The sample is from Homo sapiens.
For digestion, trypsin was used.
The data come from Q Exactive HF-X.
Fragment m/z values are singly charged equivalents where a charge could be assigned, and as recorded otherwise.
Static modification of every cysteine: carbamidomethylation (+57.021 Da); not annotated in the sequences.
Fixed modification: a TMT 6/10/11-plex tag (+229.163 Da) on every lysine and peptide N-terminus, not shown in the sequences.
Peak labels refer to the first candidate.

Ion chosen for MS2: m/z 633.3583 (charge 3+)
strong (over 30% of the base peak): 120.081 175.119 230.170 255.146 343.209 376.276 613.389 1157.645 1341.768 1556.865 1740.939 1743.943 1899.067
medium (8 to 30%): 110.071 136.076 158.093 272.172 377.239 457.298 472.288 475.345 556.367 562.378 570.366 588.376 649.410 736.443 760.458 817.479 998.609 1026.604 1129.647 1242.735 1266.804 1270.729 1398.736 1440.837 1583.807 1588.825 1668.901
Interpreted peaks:
120.081: imm(F)
136.076: imm(Y)
158.093: y1-NH3+
175.119: y1+
230.170: cleaved tag
255.146: y2-NH3+
272.172: y2+
343.209: y3+
377.239: b1+
998.609: a4+
1026.604: b4+
1129.647: a5+
1157.645: b5+
1242.735: a6+
1270.729: b6+
1341.768: b7+
1440.837: b8+
Proposed peptides: {"FYKEMLAVDAPR": "high"}
Modifications: only the fixed ones
Formula: C82[13C]8H142N18[15N]2O22S
Monoisotopic mass: 1897.0537 Da
Mass error: -0.3 ppm
Intensity explained: 48%
Cleavages seen: 9 of 11
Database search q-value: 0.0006
Species: Homo sapiens
Measured neutral mass: 1897.053 Da
Order taken from the database: Y2-E4